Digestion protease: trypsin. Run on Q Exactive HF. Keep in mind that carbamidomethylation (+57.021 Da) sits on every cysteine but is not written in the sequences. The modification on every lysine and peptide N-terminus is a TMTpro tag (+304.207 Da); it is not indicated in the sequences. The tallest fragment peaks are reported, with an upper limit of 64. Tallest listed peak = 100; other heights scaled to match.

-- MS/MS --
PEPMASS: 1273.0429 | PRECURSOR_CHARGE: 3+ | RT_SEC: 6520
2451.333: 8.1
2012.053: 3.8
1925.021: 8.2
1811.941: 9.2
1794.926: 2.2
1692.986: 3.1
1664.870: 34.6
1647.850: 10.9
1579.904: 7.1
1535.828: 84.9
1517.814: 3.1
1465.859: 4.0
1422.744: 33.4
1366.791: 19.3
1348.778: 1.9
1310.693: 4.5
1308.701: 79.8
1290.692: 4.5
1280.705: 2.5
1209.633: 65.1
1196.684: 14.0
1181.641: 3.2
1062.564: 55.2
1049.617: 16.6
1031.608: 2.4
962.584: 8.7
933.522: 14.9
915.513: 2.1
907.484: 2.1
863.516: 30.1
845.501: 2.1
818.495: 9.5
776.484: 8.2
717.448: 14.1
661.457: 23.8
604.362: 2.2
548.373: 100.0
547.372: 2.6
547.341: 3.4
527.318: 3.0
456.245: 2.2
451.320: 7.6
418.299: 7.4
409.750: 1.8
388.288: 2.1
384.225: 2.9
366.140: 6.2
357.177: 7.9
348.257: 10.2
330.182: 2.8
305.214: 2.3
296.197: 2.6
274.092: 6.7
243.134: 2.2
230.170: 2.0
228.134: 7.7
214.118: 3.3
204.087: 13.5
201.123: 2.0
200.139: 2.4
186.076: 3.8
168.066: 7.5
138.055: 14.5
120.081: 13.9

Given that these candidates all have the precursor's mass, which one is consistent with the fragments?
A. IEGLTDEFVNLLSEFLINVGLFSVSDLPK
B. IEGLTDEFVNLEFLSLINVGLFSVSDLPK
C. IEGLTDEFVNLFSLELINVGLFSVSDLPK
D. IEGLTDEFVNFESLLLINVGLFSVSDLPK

B, which is IEGLTDEFVNLEFLSLINVGLFSVSDLPK.

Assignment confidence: 99%
Assigned peaks:
548.373: y2
1535.828: b11
1308.701: b9
1209.633: b8
1062.564: b7
1664.870: b12
1422.744: b10
863.516: y5
661.457: y3
1366.791: y10
1049.617: y7
933.522: b6
717.448: b4
1196.684: y8
120.081: imm F
1647.850: b12-NH3
818.495: b5
1811.941: b13
962.584: y6
1925.021: b14
776.484: y4
2451.333: b19
357.177: internal NLE
228.134: internal NL
451.320: y1
418.299: b1
1579.904: y12
1290.692: b9-H2O
1465.859: y11
2012.053: b15
547.341: b2
214.118: internal VN
1181.641: a8
1692.986: y13
1517.814: b11-H2O
384.225: internal INVG
1280.705: a9
1031.608: y7-H2O
200.139: internal NL-CO
305.214: cleaved tag
1794.926: b13-NH3
243.134: internal LE
456.245: internal VNLE
604.362: b3
915.513: b6-H2O
845.501: y5-H2O
201.123: internal LS
1348.778: y10-H2O